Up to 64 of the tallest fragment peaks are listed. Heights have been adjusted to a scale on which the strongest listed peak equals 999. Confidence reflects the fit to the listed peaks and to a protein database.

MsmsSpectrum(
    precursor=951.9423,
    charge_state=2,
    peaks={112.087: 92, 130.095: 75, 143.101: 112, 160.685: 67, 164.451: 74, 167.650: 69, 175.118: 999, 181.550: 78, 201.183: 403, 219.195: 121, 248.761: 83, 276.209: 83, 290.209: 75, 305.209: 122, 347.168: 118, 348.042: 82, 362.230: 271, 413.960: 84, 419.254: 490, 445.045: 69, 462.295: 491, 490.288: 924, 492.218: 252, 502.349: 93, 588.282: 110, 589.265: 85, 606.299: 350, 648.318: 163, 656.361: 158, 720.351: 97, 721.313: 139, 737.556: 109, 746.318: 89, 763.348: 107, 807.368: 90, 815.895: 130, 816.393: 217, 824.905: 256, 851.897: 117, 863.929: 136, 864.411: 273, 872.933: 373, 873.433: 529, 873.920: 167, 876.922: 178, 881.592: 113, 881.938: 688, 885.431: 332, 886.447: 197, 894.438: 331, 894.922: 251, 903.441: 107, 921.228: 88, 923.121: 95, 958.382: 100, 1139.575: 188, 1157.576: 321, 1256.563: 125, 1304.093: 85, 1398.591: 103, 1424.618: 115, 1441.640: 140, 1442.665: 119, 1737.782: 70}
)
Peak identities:
175.118  y1 +R
347.168  y3 +GD
362.230  b1 +(itraq8)-G
419.254  b2 +G
490.288  b3 +A
807.368  b12++
648.318  y5-H2O
763.348  y6-H2O
656.361  b5-H3PO4
1139.575  b9-H3PO4
815.895  b13-H3PO4++
462.295  a3
492.218  internal DYRG
112.087  immonium R-NH3
305.209  intact tag
816.393  b13-H3PO4++ iso1
Rank 1: (itraq8)-GGAPS(ph)PDRDYRGDR
Chance of being right: 55%
Other candidates: (itraq8)-GGAPSPDRDY(ph)RGDR - 40%
The fragments leave the site open.
Source protein: RRM domain-containing protein (PHATRDRAFT_47737, B7G4Q6); Residues: 342-355; Taxon: Phaeodactylum tricornutum

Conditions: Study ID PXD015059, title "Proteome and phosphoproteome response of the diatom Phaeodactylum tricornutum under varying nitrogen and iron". organism=Phaeodactylum tricornutum. Sample conditions: material: cells. Peptides were produced with trypsin as the protease. Acquisition was done on LTQ Orbitrap Velos.